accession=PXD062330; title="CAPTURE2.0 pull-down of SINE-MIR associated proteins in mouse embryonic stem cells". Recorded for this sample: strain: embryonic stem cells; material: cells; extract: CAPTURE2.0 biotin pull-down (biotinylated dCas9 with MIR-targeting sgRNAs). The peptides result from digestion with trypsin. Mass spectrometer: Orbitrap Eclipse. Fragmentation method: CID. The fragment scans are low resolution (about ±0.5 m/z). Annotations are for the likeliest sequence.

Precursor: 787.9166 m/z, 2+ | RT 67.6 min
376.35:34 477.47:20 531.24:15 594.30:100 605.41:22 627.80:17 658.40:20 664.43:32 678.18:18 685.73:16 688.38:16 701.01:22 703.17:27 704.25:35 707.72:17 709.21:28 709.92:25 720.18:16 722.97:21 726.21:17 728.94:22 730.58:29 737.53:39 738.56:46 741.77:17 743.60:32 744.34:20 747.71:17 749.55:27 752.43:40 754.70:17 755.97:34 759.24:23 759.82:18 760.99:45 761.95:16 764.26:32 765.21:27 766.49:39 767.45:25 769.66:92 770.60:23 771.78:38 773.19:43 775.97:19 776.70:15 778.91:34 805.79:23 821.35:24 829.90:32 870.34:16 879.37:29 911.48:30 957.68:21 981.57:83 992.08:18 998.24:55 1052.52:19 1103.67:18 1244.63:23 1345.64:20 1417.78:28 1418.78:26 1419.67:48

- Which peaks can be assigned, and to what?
  376.35 -> y1 +K(+229.16) | 594.30 -> y3 +AF | 709.21 -> y4 +D | 911.48 -> y6 +MA | 1244.63 -> y9 +FGE | 664.43 -> b4 | 981.57 -> b7 +MAD | 1052.52 -> b8 +A | 778.91 -> parent-H2O++

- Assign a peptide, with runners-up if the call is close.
  (+229.16)-TFGEMADAFK(+229.16)
Confidence: 98%

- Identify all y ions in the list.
  y1, y3, y4, y6 and y9.

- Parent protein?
  Lysine-specific demethylase 5B (Kdm5b, Q80Y84), residues 381 to 390.